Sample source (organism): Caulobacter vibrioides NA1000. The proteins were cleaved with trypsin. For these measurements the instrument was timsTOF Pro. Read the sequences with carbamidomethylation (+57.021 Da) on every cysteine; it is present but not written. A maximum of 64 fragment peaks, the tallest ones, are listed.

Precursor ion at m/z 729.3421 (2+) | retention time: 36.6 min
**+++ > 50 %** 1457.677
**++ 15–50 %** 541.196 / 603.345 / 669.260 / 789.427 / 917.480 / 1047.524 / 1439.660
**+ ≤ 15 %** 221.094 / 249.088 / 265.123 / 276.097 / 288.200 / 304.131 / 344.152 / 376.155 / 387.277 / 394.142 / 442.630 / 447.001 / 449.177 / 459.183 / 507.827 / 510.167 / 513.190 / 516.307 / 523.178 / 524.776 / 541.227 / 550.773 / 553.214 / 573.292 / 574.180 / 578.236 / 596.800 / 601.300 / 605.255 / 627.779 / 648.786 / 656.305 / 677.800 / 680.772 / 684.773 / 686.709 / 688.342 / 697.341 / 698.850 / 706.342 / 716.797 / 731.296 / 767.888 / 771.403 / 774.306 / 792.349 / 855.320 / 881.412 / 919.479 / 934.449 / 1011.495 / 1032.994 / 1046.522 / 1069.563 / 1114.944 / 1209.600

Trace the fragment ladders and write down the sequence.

The precursor at m/z 729.3421, charge 2+, has a neutral mass of 1456.670 Da.

Reading from the C-terminal end, the y series starts at water plus a proton (19.018):
y2 288.200: +269.182 = perhaps L/I + R (order unknown)
y3 387.277: +99.077 = V
y4 516.307: +129.030 = E
y5 603.345: +87.038 = S
y6 789.427: +186.082 = W
y7 917.480: +128.053 = Q
y8 1046.522: +129.042 = E
y9 1209.600: +163.078 = Y
How far from the last y ion to MH+? 248.08 = perhaps M(+15.99) + T (order unknown)

The b-ion series, read from the N-terminus, with a start of 1.007 (one proton):
b2 249.088: +248.081 = perhaps M(+15.99) + T (order unknown)
b4 541.196: +292.108 = perhaps E + Y (order unknown)
b5 669.260: +128.064 = Q
b6 855.320: +186.060 = W

What the steps support is <248.081>YEQWSEV<269.182>; they leave the rest open.

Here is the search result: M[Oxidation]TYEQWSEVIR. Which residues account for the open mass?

- M[Oxidation]T: calculated 248.083, observed 248.081
- IR: calculated 269.185, observed 269.182
The whole peptide comes to 1456.666 Da, against 1456.670 measured.

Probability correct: 99%
Annotation: a2 = 221.094; b2 = 249.088; y2 = 288.200; y3 = 387.277; b3-18 = 394.142; y4 = 516.307; b4-18 = 523.178; b4 = 541.196; y5 = 603.345; b5-64 = 605.255; b5 = 669.260; precursor-64^2+ = 697.341; y6-18 = 771.403; y6 = 789.427; b6 = 855.320; y7 = 917.480; y8 = 1046.522; y9 = 1209.600; precursor = 1457.677